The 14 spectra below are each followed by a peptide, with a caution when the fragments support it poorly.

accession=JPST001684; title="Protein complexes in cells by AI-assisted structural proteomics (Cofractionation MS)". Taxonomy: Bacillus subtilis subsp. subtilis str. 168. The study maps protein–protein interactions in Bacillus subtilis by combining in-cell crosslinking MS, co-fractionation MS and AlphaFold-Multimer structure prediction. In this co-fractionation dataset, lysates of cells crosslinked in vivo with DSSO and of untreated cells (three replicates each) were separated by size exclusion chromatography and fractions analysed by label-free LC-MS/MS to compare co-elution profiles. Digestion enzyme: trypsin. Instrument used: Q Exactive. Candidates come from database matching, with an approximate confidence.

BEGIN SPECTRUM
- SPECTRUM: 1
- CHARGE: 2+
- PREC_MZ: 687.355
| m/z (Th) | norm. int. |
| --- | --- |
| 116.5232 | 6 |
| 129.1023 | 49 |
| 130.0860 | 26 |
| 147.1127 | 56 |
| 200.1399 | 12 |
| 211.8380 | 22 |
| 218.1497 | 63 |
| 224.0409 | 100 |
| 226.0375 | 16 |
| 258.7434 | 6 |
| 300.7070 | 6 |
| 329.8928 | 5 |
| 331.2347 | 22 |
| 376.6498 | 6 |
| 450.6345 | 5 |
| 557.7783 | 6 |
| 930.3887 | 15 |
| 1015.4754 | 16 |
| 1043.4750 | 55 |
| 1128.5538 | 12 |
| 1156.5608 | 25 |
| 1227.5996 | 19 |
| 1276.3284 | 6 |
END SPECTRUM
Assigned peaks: 147.1127 (y1 +K); 218.1497 (y2 +A); 331.2347 (y3 +L); 930.3887 (b8); 1043.4750 (b9 +L); 1156.5608 (b10 +L); 1227.5996 (b11 +A); 129.1023 (y1-H2O); 130.0860 (y1-NH3); 200.1399 (y2-H2O); 1015.4754 (a9)
Peptide matches:
#1 DAQRENESLLAK	90%
Modified residues: none | Calculated mass: 1372.6947 Da | Cleavages seen: 4 of 11

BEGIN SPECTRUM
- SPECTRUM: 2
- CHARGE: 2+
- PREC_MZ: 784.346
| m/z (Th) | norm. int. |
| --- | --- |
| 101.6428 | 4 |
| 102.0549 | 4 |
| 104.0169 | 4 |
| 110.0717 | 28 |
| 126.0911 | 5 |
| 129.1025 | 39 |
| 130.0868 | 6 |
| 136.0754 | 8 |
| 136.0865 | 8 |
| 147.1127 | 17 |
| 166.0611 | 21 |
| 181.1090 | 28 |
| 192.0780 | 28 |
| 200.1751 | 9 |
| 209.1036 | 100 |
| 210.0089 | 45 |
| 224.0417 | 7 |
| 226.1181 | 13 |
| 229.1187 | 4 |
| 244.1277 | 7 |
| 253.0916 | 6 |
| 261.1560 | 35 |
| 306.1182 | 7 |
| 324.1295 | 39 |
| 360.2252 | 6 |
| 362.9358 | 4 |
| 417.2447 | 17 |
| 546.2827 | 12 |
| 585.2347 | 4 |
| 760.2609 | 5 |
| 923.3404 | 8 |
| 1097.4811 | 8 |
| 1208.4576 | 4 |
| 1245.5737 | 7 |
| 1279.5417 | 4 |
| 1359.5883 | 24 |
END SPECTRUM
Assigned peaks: 147.1127 (y1 +K); 261.1560 (y2 +N); 360.2252 (y3 +V); 417.2447 (y4 +G); 546.2827 (y5 +E); 1097.4811 (y9); 1359.5883 (y11 +DF); 209.1036 (b2 +AH); 324.1295 (b3 +D); 760.2609 (b6 +FN[+0.9840]C[+71.0371]); 923.3404 (b7 +Y); 1208.4576 (b10 +VEG); 129.1025 (y1-H2O); 130.0868 (y1-NH3); 244.1277 (y2-NH3); 306.1182 (b3-H2O); 181.1090 (a2); 229.1187 (internal-VE); 253.0916 (internal-HD); 102.0549 (Imm-E); 110.0717 (Imm-H); 136.0754 (Imm-Y)
Peptide matches:
#1 AHDFN[+0.9840]C[+71.0371]YVEGVNK	80%
#2 other	20%

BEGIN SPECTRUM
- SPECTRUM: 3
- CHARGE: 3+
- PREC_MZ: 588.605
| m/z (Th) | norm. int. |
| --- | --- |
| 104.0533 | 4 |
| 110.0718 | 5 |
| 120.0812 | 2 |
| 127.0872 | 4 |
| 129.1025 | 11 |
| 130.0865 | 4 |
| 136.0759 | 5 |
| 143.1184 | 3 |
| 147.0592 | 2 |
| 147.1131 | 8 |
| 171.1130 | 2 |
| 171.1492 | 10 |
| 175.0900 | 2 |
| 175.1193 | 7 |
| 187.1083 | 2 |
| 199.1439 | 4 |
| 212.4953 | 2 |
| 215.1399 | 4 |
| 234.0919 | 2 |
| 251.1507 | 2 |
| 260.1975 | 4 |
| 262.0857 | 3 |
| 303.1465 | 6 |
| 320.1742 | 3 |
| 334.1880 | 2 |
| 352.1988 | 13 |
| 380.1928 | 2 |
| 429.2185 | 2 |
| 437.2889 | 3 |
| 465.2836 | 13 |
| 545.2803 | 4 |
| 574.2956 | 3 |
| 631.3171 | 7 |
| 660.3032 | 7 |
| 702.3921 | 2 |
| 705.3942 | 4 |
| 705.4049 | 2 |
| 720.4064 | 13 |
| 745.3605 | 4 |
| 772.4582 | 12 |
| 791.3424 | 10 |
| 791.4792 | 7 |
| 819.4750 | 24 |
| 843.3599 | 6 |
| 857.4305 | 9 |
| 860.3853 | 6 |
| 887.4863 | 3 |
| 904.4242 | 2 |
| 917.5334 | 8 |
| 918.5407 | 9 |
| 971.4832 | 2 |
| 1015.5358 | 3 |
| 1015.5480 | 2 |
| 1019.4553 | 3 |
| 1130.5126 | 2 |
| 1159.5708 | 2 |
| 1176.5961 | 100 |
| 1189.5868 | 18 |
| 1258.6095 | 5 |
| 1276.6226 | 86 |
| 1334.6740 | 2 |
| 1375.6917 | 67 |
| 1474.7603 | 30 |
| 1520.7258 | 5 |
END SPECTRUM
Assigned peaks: 175.1193 (y1 +R); 574.2956 (y5); 631.3171 (y6 +G); 745.3605 (y7 +N); 860.3853 (y8 +N(+0.98)); 545.2803 (b5); 660.3032 (b6 +D); 791.3424 (b7 +M); 904.4242 (b8 +I); 1019.4553 (b9 +N(+0.98)); 843.3599 (y8-NH3); 104.0533 (Imm-M)
Peptide matches:
#1 KGEMVDMIN(+0.98)NGNGEVR	90%
Modified residues: deamidation on N9 | Calculated mass: 1762.7978 Da | Cleavages seen: 8 of 15

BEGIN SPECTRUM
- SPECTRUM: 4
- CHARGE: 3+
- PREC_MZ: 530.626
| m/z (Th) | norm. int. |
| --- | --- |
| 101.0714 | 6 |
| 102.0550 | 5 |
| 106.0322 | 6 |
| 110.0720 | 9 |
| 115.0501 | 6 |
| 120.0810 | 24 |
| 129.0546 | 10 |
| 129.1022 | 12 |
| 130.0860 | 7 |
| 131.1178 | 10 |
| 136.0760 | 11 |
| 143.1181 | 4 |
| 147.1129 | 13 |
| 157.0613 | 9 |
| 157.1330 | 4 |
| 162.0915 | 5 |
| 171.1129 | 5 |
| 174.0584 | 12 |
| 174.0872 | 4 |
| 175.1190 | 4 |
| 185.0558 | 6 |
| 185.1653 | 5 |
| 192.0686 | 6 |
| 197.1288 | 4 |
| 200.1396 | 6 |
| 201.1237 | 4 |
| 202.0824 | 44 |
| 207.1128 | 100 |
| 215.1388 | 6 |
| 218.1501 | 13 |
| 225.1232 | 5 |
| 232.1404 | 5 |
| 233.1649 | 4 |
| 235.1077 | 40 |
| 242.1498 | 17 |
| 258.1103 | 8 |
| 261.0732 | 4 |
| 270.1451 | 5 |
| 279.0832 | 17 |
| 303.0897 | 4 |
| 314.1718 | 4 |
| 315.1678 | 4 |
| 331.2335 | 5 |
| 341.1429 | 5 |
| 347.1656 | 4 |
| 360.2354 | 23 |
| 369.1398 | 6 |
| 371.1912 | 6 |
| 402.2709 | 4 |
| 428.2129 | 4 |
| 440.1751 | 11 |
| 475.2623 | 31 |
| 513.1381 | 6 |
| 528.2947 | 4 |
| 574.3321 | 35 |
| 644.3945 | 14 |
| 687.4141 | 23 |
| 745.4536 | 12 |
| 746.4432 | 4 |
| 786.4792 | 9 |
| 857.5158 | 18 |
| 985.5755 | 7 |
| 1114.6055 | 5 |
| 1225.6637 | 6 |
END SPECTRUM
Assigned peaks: 147.1129 (y1 +K); 360.2354 (y3 +GR); 475.2623 (y4 +N(+0.98)); 574.3321 (y5 +V); 687.4141 (y6 +I); 786.4792 (y7 +V); 857.5158 (y8 +A); 985.5755 (y10 +GA); 1114.6055 (y11 +E); 235.1077 (b2 +SF); 129.1022 (y1-H2O); 130.0860 (y1-NH3); 1225.6637 (y12-NH3); 207.1128 (a2); 143.1181 (internal-AV-CO); 171.1129 (internal-AV); 242.1498 (internal-LQ); 258.1103 (internal-QE); 371.1912 (internal-LQE); 428.2129 (internal-LQEG); 101.0714 (Imm-Q); 102.0550 (Imm-E); 120.0810 (Imm-F)
Peptide matches:
#1 SFLQEGAAVIVN(+0.98)GRK	99%
Modified residues: deamidation on N12 | Calculated mass: 1588.8573 Da | Cleavages seen: 10 of 14

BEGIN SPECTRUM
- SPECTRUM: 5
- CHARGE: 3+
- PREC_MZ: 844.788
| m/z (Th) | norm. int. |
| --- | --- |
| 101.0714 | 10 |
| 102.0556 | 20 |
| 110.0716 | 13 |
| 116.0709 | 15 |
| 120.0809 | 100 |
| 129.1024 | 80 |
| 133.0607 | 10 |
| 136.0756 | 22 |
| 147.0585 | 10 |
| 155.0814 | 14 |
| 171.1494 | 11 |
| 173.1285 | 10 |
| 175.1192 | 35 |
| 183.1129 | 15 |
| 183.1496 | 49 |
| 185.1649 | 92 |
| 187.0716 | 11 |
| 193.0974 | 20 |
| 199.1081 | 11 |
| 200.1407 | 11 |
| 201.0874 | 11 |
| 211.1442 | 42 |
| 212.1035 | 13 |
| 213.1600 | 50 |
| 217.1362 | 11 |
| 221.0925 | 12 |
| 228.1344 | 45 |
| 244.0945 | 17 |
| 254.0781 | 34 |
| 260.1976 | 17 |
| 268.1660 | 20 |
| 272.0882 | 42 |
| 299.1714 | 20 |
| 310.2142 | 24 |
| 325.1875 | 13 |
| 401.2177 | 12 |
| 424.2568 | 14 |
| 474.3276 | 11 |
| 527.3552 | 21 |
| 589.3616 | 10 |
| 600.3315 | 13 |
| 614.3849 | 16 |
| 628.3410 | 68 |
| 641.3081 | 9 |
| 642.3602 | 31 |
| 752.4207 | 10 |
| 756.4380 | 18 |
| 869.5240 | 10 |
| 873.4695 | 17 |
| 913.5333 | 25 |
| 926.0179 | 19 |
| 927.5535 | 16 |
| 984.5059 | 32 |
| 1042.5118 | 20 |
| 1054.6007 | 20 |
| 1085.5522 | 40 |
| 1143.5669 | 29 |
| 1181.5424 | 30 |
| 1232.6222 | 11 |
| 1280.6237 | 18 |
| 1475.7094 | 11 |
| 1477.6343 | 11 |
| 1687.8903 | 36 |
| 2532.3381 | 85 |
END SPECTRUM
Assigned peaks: none made
Peptide matches: no reliable match

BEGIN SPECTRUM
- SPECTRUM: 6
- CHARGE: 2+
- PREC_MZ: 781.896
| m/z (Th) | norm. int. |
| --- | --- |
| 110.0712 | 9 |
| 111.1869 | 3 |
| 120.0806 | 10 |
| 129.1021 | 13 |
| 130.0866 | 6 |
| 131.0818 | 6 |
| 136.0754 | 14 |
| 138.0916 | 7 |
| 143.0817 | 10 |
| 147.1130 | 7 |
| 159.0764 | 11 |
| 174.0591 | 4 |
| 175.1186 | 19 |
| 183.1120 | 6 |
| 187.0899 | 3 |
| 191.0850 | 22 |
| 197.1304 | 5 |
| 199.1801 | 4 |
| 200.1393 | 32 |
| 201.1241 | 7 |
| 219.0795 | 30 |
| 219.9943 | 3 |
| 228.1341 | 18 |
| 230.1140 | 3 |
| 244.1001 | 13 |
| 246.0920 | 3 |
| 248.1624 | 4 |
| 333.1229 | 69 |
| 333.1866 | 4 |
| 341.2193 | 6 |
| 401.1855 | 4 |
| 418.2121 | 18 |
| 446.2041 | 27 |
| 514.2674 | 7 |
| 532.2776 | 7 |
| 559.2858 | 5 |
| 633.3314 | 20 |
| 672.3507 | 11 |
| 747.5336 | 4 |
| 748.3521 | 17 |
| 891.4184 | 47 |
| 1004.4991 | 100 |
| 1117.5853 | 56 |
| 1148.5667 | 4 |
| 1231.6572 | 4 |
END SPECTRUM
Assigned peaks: 175.1186 (y1 +R); 333.1866 (y3 +GT); 532.2776 (y5 +AQ); 633.3314 (y6 +T); 748.3521 (y7 +D); 891.4184 (y8 +E(+14.02)); 1004.4991 (y9 +L); 1117.5853 (y10 +I); 219.0795 (b2 +SM); 333.1229 (b3 +N); 446.2041 (b4 +I); 559.2858 (b5 +I); 514.2674 (y5-H2O); 191.0850 (a2); 418.2121 (a4); 131.0818 (internal-GT-CO); 159.0764 (internal-GT); 200.1393 (internal-NI-CO); 228.1341 (internal-NI); 246.0920 (internal-MN); 341.2193 (internal-NII)
Peptide matches:
#1 SMNIILE(+14.02)DTAQGTR	90%
Modified residues: methylation on E7 | Calculated mass: 1561.7770 Da | Cleavages seen: 10 of 13

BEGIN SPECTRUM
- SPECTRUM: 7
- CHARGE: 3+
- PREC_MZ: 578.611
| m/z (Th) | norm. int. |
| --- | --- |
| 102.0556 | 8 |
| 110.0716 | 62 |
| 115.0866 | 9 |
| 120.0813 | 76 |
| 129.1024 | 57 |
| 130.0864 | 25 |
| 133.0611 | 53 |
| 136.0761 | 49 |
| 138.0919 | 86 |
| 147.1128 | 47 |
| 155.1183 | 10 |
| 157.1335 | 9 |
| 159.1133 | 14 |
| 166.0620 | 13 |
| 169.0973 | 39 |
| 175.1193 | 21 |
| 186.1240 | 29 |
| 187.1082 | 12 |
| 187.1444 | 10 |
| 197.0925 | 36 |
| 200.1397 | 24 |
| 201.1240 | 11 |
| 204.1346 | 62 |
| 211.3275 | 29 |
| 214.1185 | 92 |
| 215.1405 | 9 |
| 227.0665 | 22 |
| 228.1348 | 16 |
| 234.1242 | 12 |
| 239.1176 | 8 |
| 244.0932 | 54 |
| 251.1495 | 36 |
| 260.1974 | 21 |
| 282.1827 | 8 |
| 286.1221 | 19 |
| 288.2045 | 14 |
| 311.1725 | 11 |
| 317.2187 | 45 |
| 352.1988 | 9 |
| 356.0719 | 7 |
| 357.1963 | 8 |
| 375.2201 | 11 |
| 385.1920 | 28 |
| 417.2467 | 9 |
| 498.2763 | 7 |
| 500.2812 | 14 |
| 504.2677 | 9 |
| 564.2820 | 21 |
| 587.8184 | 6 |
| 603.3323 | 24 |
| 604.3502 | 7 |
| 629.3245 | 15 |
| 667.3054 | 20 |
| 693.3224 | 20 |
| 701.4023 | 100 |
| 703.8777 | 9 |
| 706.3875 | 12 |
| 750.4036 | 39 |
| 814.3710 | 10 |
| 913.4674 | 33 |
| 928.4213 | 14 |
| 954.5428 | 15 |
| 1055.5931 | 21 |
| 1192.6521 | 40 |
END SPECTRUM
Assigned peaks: 175.1193 (y1 +R); 417.2467 (y3 +IE); 564.2820 (y4 +M(+15.99)); 693.3224 (y5 +E); 251.1495 (b2 +IH); 667.3054 (b6); 814.3710 (b7 +F); 928.4213 (b8 +N); 500.2812 (y4-CH4SO); 629.3245 (y5-CH4SO); 102.0556 (Imm-E); 110.0716 (Imm-H); 120.0813 (Imm-F)
Peptide matches:
#1 IHDSVDFNIEM(+15.99)IER	80%
#2 IHN(+0.98)SVDFNIEM(+15.99)IER	10%

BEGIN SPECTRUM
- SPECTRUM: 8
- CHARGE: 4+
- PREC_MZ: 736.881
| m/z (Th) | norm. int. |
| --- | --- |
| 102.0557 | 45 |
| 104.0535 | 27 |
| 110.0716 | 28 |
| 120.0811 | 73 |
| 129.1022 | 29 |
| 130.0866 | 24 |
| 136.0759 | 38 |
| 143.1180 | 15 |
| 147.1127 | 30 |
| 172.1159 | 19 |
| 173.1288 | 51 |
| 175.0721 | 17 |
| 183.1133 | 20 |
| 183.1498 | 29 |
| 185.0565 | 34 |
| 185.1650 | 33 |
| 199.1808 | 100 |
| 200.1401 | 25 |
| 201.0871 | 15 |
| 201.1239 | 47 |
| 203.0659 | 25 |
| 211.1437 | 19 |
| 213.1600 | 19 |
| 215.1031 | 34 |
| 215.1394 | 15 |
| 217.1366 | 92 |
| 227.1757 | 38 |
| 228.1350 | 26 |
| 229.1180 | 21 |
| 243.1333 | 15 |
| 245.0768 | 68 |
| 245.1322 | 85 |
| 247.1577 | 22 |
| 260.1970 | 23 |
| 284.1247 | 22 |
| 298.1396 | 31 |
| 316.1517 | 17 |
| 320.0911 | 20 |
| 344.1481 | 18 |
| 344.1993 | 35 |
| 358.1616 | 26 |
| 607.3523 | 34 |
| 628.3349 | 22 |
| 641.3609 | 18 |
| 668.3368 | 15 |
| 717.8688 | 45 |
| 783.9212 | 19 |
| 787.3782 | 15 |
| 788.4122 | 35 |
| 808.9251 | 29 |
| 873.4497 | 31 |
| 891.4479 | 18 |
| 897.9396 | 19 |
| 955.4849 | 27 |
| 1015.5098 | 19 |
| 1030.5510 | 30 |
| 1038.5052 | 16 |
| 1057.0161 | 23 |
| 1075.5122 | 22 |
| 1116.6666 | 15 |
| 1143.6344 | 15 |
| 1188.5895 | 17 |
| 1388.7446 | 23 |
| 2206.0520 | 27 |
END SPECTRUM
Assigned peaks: 147.1127 (y1 +K); 787.3782 (y13^2); 641.3609 (b5); 1030.5510 (b8 +FLE); 1143.6344 (b9 +L); 129.1022 (y1-H2O); 130.0866 (y1-NH3); 102.0557 (Imm-E); 110.0716 (Imm-H); 120.0811 (Imm-F)
Peptide matches:
#1 RLLEEFLELVQIDSETKHEAEIC[+71.0371]K at M+1	30%
#2 RLLEEFLELVQ[+0.9840]IDSETKHEAEIC[+71.0371]K	5%
#3 other	65%

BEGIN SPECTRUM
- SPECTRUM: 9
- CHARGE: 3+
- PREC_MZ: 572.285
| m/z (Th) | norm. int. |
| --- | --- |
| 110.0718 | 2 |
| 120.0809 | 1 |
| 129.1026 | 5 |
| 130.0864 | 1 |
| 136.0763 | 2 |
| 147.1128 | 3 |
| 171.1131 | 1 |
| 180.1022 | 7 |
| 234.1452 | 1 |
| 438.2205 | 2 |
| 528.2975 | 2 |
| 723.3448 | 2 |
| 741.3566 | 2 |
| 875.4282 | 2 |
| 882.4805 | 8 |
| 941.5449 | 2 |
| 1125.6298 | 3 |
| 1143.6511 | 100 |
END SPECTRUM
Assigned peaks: 147.1128 (y1 +K); 234.1452 (y2 +S); 875.4282 (y7); 438.2205 (y7^2); 741.3566 (b7); 129.1026 (y1-H2O); 130.0864 (y1-NH3); 180.1022 (y3-H2O^2); 723.3448 (b7-H2O)
Peptide matches:
#1 KPQENGSVPTNWE(+14.02)SK	35%
#2 other	65%

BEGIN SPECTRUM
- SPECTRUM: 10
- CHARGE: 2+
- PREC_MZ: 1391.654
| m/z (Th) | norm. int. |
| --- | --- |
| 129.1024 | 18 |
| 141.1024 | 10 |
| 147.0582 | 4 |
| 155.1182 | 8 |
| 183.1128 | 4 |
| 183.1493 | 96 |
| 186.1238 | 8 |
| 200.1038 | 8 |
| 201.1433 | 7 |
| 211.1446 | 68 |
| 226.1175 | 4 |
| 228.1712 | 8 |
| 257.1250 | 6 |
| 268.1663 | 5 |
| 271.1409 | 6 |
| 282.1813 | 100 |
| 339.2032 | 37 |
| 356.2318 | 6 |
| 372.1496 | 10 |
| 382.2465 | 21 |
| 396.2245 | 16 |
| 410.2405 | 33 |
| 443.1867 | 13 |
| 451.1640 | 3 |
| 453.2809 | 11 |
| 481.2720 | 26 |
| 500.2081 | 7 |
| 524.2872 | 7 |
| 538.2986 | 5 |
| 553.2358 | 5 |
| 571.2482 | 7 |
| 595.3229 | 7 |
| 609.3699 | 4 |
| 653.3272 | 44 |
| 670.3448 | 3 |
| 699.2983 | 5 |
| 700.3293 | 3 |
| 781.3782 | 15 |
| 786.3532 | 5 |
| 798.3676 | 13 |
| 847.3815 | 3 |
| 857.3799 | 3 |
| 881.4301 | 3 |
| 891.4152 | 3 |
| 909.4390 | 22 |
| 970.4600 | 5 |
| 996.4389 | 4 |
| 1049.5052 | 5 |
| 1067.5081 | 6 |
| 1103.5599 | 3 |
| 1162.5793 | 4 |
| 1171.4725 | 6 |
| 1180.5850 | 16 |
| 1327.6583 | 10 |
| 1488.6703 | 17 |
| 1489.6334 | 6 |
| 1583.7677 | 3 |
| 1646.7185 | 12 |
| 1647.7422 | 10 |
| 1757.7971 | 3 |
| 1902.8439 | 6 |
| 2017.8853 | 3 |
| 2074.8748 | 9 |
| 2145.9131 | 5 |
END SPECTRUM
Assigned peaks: none made
Peptide matches: no reliable match

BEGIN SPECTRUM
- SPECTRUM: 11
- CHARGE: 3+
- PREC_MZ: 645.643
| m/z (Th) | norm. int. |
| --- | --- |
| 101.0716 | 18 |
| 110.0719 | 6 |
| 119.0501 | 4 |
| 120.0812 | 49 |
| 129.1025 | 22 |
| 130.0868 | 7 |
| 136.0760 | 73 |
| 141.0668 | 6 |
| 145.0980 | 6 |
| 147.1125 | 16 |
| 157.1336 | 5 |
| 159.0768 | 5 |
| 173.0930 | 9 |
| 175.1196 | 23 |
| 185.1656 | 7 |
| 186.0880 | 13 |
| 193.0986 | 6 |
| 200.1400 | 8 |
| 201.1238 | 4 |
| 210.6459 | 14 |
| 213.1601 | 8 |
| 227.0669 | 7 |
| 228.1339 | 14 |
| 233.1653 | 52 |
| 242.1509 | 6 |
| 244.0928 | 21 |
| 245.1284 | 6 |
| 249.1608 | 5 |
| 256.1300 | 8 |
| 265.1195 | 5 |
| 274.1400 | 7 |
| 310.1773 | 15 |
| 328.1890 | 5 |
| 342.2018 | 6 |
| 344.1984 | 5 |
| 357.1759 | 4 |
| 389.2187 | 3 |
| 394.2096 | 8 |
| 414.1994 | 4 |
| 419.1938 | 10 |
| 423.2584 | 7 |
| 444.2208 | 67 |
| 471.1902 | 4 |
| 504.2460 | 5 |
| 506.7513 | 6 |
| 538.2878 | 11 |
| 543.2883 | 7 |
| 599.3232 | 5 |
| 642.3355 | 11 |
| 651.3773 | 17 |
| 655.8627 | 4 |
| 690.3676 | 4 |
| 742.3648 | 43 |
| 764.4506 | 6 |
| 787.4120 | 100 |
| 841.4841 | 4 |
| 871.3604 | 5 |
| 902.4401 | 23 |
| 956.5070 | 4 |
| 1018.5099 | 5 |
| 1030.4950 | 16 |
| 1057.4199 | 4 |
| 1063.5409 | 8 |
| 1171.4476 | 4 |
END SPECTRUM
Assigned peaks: 147.1125 (y1 +K); 310.1773 (y2 +Y); 423.2584 (y3 +L); 538.2878 (y4 +D); 651.3773 (y5 +I); 764.4506 (y6 +L); 871.3604 (b7); 1057.4199 (b9 +AD); 1171.4476 (b10 +N); 129.1025 (y1-H2O); 130.0868 (y1-NH3); 193.0986 (a2); 136.0760 (Imm-Y)
Peptide matches:
#1 YGYRTDN(+0.98)ADNLIDLYK	90%
Modified residues: deamidation on N7 | Calculated mass: 1933.9058 Da | Cleavages seen: 8 of 15

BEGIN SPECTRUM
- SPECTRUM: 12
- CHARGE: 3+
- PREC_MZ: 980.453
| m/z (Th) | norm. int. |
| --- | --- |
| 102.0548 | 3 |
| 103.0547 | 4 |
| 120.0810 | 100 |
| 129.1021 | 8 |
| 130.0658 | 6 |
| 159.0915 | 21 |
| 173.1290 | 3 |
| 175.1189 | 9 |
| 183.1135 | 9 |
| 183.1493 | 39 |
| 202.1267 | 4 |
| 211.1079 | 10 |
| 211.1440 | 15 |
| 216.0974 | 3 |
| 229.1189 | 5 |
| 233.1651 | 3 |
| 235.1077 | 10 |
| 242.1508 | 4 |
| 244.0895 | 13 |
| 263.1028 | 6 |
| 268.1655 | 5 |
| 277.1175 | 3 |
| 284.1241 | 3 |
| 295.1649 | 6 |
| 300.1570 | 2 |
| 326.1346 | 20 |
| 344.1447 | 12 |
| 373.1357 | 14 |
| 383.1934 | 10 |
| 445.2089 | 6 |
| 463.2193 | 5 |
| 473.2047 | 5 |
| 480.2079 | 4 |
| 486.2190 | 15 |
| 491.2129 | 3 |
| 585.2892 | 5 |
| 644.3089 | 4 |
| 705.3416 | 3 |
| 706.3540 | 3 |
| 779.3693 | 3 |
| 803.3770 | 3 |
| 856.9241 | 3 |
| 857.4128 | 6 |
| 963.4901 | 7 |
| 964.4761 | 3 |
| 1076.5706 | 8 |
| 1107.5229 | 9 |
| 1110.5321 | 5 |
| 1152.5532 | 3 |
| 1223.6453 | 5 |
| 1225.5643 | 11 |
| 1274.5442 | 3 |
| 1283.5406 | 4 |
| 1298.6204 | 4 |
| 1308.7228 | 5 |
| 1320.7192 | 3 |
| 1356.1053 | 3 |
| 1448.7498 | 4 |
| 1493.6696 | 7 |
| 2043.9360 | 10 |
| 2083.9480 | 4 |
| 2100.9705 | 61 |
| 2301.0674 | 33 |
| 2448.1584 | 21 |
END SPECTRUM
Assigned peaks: 175.1189 (y1 +R); 705.3416 (y5); 229.1189 (b2 +EV); 344.1447 (b3 +D); 491.2129 (b4 +F); 211.1079 (b2-H2O); 326.1346 (b3-H2O); 473.2047 (b4-H2O); 102.0548 (a1); 463.2193 (a4); 120.0810 (Imm-F)
Peptide matches:
#1 EVDFFSIGTN(+0.98)DLIQYTMAADRMNER at M+2	30%
#2 EVDFFSIGTNDLIQ(+0.98)YTMAADRMNER at M+2	15%
#3 EVDFFSIGTNDLIQYTMAADRMNER at M+3	10%
#4 other	45%

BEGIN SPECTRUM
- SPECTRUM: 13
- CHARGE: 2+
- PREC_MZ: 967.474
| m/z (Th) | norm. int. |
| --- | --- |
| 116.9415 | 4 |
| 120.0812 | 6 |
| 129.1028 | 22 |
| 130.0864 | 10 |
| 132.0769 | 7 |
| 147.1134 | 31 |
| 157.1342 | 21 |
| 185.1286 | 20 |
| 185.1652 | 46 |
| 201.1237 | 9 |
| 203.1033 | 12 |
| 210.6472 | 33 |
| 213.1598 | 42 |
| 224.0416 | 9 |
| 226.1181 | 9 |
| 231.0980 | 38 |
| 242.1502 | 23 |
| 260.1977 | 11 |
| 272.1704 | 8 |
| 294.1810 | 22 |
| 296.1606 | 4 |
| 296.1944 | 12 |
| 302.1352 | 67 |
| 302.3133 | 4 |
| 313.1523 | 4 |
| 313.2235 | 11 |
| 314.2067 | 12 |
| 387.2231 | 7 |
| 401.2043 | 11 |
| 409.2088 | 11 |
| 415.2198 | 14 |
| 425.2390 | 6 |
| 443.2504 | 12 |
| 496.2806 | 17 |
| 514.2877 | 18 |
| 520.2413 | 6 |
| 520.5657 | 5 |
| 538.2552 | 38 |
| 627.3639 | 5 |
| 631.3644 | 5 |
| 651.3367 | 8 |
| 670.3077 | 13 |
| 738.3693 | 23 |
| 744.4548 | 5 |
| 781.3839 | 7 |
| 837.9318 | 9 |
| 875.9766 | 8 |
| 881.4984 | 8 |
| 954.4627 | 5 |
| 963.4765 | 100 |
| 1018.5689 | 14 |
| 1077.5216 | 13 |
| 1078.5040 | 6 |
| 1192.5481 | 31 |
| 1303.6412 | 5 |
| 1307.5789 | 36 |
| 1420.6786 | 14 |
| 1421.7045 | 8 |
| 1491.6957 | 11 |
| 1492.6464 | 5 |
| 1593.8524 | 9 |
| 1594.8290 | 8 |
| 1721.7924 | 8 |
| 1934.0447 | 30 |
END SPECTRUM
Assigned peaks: 147.1134 (y1 +K); 294.1810 (y2 +F); 409.2088 (y3 +D); 538.2552 (y4 +E); 651.3367 (y5 +I); 738.3693 (y6 +S); 963.4765 (y8 +PQ); 1077.5216 (y9 +N); 1192.5481 (y10 +N(+0.98)); 1307.5789 (y11 +D); 1491.6957 (y13 +AL); 1721.7924 (y15 +TE); 213.1598 (b2 +LV); 314.2067 (b3 +T); 443.2504 (b4 +E); 514.2877 (b5 +A); 627.3639 (b6 +L); 129.1028 (y1-H2O); 130.0864 (y1-NH3); 520.2413 (y4-H2O); 296.1944 (b3-H2O); 425.2390 (b4-H2O); 496.2806 (b5-H2O); 185.1652 (a2); 157.1342 (internal-AL-CO); 185.1286 (internal-AL); 201.1237 (internal-VT); 203.1033 (internal-TE-CO); 226.1181 (internal-PQ); 231.0980 (internal-TE); 302.1352 (internal-TEA); 313.1523 (internal-PQS); 401.2043 (internal-VTEA); 415.2198 (internal-TEAL); 670.3077 (internal-PQSIED); 120.0812 (Imm-F)
Peptide matches:
#1 LVTEALDN(+0.98)NPQSIEDFK	70%
#2 LVTEALDNN(+0.98)PQSIEDFK	25%

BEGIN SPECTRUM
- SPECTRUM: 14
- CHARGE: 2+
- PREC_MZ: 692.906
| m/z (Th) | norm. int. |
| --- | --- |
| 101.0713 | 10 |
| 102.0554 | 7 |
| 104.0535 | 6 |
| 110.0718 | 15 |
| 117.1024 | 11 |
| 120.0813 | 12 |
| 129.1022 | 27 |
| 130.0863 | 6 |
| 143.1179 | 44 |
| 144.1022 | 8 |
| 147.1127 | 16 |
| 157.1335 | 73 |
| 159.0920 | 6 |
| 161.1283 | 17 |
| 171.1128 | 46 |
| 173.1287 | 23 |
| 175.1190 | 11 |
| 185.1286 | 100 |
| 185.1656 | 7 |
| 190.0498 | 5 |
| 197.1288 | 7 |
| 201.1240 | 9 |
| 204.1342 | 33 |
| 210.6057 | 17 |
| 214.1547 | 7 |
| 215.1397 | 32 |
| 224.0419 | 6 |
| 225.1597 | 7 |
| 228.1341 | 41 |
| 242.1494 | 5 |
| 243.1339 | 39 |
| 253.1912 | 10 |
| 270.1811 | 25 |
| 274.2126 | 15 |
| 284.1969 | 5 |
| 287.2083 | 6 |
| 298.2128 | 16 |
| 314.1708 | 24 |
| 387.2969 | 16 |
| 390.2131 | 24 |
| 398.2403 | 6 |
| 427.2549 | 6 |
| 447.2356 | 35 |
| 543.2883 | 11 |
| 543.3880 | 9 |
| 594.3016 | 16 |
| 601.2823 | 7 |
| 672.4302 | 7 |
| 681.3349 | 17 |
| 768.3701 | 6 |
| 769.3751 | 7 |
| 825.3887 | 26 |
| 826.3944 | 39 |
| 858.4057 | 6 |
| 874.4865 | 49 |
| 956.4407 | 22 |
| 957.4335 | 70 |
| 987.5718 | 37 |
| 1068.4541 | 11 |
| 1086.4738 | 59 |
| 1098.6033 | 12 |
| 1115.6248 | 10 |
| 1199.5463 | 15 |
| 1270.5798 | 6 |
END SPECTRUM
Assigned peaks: none made
Peptide matches: no peptide assigned